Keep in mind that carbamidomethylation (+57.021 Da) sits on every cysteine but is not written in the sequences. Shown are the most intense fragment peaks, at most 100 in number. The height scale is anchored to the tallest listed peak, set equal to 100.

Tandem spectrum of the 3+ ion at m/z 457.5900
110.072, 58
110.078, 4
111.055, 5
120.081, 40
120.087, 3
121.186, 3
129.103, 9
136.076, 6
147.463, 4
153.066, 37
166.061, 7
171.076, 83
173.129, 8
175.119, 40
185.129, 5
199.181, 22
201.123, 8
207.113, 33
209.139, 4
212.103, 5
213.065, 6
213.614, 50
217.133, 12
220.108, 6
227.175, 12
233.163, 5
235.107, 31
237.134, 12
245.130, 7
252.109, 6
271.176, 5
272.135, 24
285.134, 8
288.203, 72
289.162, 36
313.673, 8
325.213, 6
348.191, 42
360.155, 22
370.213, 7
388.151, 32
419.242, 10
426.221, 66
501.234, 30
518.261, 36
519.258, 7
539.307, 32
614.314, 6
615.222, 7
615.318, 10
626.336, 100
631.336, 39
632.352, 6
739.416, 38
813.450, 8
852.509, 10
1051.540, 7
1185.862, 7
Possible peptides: {"[Acetyl]-ESFLLLSLHNR": "probable"}
Elemental formula: C62H99N17O18
Calculated mass: 1369.7354 Da
Precursor error: +9.3 ppm
Matched intensity: 61%
Bonds covered: 7 of 10
Order not shown by the fragments: E1-L4
Ion assignments:
110.072  immonium H
120.081  immonium F
173.129  internal-LS-CO
175.119  y_1
199.181  internal-LL-CO
201.123  internal-LS
207.113  internal-SF-CO
213.614  y_3^2
227.175  internal-LL
235.107  internal-SF
252.109  internal-HN
272.135  y_2-NH3
289.162  y_2
313.673  y_5^2
348.191  internal-SFL
370.213  y_6^2
388.151  b_3-H2O
426.221  y_3
501.234  b_4-H2O
539.307  y_4
614.314  b_5-H2O
626.336  y_5
739.416  y_6
852.509  y_7

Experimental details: The sample comes from Homo sapiens. Proteolysis was carried out with trypsin. Fragment ions were generated by HCD.